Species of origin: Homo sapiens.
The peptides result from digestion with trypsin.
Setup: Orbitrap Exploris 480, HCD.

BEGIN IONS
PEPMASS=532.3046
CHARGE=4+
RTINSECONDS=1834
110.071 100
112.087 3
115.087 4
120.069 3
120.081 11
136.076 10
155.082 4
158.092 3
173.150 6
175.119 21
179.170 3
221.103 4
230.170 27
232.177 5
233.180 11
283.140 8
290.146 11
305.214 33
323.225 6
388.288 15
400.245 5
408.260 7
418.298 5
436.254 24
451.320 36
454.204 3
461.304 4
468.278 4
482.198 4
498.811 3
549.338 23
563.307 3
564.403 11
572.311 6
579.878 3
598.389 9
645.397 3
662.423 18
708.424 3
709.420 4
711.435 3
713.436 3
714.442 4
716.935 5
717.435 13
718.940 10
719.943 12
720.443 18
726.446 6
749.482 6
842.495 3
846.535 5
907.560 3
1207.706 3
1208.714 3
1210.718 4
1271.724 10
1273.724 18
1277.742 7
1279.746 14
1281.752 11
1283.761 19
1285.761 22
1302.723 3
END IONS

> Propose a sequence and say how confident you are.
[+304.2071]-MLLHSEQHPGQLK[+304.2071] (almost certain, 99%)

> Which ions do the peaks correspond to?
110.071 (immonium H), 283.140 (internal-PGQ), 305.214 (cleaved tag), 400.245 (b4^2+), 408.260 (a1), 436.254 (b1), 451.320 (y1), 482.198 (internal-HSEQ), 549.338 (b2), 563.307 (b7-H2O^2+), 564.403 (y2), 572.311 (b7^2+), 662.423 (b3), 749.482 (y4), 846.535 (y5)

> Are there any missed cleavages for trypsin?
The peptide contains none.

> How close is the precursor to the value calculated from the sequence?
Taking 532.3064 as the calculated m/z, the error equals -3.3 ppm.